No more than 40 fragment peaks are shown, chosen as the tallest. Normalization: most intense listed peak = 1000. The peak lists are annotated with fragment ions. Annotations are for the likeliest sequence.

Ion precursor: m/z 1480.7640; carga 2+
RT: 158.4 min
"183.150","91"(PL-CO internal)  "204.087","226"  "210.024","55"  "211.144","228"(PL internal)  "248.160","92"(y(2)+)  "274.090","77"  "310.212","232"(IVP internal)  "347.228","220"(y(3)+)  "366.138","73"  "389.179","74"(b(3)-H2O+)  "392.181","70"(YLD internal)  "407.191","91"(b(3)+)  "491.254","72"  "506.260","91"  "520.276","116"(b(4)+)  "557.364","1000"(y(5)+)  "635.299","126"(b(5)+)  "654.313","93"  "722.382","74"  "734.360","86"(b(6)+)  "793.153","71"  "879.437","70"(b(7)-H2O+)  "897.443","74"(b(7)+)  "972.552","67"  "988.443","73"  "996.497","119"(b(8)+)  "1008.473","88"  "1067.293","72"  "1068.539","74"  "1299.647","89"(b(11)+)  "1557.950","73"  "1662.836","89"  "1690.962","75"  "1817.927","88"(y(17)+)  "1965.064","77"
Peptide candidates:
* DKYLDVYVFGVGSEIFDEDIVPLVTK, probability 90%
Theoretical neutral mass: 2959.5107 Da
Mass error: +0.9 ppm
Matched intensity: 65%
Backbone bonds with an ion: 11 of 25
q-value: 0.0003
Protein's organism: Salmo salar
Observed mass: 2959.513 Da
Residues whose order the peaks leave open: D1-Y3, G10-V11, G12-V21, P22-L23, T25-K26

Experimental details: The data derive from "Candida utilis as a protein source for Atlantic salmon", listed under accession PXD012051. Species sampled: Salmo salar. Sample conditions: material: blood plasma. Cleavage enzyme: trypsin. The instrument in this experiment was Q Exactive.